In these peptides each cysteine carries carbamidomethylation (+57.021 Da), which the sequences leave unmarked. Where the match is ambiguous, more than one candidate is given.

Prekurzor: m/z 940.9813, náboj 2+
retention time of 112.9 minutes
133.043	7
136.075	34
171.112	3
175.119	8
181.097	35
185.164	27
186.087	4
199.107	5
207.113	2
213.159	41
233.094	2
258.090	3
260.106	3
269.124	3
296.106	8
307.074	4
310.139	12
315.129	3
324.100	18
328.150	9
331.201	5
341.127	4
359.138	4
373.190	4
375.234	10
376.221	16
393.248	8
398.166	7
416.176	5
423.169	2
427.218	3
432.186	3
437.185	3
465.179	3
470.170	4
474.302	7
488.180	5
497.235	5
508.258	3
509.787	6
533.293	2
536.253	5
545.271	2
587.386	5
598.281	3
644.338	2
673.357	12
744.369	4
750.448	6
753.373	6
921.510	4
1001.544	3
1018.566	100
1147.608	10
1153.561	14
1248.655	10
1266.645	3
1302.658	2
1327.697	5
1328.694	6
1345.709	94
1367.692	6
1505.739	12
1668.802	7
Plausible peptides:
- VIYCPTEPGNYIVSIR, probability 99%
Mods: only the fixed ones; Elemental formula: C85H133N21O25S; Theoretical neutral mass: 1879.9502 Da; Explained intensity: 87%; Protein: Filamin B (FLNB, A0A671XTP3); Organism: Sparus aurata; Order taken from the database: V1-I2, G9-N10, S14-I15
Peak identities:
133.04	imm(C(cam))
136.08	imm(Y)
171.11	internal PT-CO
175.12	y1
181.10	internal PT-H2O
185.16	a2
199.11	internal PT
213.16	b2
258.09	internal CP
269.12	internal PGN
296.11	internal YC-CO
310.14	internal PTE-H2O
324.10	internal YC
328.15	internal PTE
341.13	internal CPT-H2O
359.14	internal CPT
375.23	y3
376.22	b3
398.17	internal EPGN
432.19	internal PGNY
437.19	internal IYC
474.30	y4
488.18	internal CPTE
508.26	a4
509.79	y9 2+
536.25	b4
545.27	internal PGNYI
587.39	y5
644.34	internal PGNYIV
673.36	y12 2+
744.37	y13-H2O 2+
750.45	y6
753.37	y13 2+
921.51	y8
1001.54	y9-NH3
1018.57	y9
1147.61	y10
1248.66	y11
1327.70	y12-H2O
1328.69	y12-H2O 13C
1345.71	y12
1505.74	y13
1668.80	y14

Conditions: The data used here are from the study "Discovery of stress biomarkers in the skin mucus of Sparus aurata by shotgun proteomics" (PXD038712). The sample was taken from Sparus aurata. Sample conditions: material: skin mucus; treatment: hypoxia. The proteins had been digested by trypsin. Instrument: Q Exactive.